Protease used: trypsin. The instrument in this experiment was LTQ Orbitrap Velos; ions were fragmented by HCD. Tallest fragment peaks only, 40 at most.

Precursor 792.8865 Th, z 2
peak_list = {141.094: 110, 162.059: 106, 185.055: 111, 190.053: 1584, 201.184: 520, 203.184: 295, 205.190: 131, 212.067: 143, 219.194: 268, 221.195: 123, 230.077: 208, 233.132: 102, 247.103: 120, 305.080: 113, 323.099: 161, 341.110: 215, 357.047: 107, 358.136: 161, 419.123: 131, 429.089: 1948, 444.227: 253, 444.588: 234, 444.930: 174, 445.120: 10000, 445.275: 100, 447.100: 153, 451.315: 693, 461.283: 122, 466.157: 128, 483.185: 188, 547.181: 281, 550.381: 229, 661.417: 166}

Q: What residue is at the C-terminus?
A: K (lysine).

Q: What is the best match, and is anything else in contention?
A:
- (ac)-M(ox)DNQC(cam)TVQVK(itraq8) | 0.99

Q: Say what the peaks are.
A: 451.32 y1, 550.38 y2, 190.05 b1, 305.08 b2, 419.12 b3, 547.18 b4, 661.42 y3-NH3, 483.19 b4-CH4SO, 162.06 a1

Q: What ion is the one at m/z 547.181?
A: At m/z 547.181 the ion is b4, which denotes the first 4 residues (MDNQ), charge 1+.

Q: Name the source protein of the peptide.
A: MLLT1, super elongation complex subunit (Mllt1, M0R462, Rattus norvegicus), residues 1 to 10.

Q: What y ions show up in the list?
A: y1 and y2.

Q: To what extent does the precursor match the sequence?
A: The calculated value is m/z 792.8868, and the resulting error is -0.4 ppm.